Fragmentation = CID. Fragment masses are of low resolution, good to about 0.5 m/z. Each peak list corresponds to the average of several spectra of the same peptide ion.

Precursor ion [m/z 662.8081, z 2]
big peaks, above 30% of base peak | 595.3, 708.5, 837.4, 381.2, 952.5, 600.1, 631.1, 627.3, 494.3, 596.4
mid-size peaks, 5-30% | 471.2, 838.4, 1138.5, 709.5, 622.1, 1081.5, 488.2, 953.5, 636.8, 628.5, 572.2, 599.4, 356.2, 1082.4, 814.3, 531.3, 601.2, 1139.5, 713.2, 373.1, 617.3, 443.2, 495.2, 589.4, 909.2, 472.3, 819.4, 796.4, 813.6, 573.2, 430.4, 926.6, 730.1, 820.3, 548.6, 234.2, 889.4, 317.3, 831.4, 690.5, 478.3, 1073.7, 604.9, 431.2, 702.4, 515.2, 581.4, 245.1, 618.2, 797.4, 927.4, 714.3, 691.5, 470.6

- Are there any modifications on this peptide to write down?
  Yes. Modification list: oxidation on M9.

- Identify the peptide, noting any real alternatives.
  WGEDELTIM(+15.99)SK
ID confidence: very high
Competing matches: none

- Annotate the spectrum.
  234.2 = y2; 381.2 = y3; 494.3 = y4; 595.3 = y5; 708.5 = y6; 837.4 = y7; 952.5 = y8; 1081.5 = y9; 1138.5 = y10; 373.1 = b3; 488.2 = b4; 617.3 = b5; 831.4 = b7; 690.5 = y6-H2O; 819.4 = y7-H2O; 702.4 = a6; 495.2 = y4 iso1; 596.4 = y5 iso1; 618.2 = b5 iso1; 709.5 = y6 iso1; 838.4 = y7 iso1; 953.5 = y8 iso1; 1082.4 = y9 iso1; 1139.5 = y10 iso1

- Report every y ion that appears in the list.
  y2, y3, y4, y5, y6, y7, y8, y9 and y10.

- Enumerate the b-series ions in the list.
  b3, b4, b5 and b7.